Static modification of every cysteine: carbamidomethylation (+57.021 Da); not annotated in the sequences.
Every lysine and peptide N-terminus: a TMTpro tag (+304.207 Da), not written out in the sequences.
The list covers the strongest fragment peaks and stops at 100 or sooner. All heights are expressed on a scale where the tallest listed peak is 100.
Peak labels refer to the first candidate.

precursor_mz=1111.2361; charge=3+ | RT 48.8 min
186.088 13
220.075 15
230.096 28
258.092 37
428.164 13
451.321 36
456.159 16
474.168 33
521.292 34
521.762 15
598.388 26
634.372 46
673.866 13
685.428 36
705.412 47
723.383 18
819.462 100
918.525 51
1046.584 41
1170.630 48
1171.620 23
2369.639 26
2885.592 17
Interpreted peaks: 451.321 y(1) +K, 598.388 y(2) +F, 685.428 y(3) +S, 1170.630 y(7), 521.292 b(2) +SE, 634.372 b(3) +I, 705.412 b(4) +A, 819.462 b(5) +N, 918.525 b(6) +V, 1046.584 b(7) +Q, 186.088 internal AN, 230.096 internal PC-28, 258.092 internal PC, 474.168 internal PCSE
Interpretation: SEIANVQSGANSLPCSELPCDLSFK (0.90)
PTMs: only the fixed ones
Formula: C130[13C]14H233N33[15N]4O48S2
Bonds covered: 10 of 24
Observed mass: 3330.686 Da
Order not shown by the fragments: S1-E2, S8-L18, P19-L22

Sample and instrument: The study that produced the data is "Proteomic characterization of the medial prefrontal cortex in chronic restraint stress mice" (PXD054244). Sampled organism(s): Mus musculus. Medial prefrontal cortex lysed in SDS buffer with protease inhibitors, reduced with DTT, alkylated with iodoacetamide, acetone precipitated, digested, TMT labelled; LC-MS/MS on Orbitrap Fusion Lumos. The sample: material: medial prefrontal cortex. The digest was prepared with trypsin. Instrument for these spectra: Orbitrap Fusion Lumos.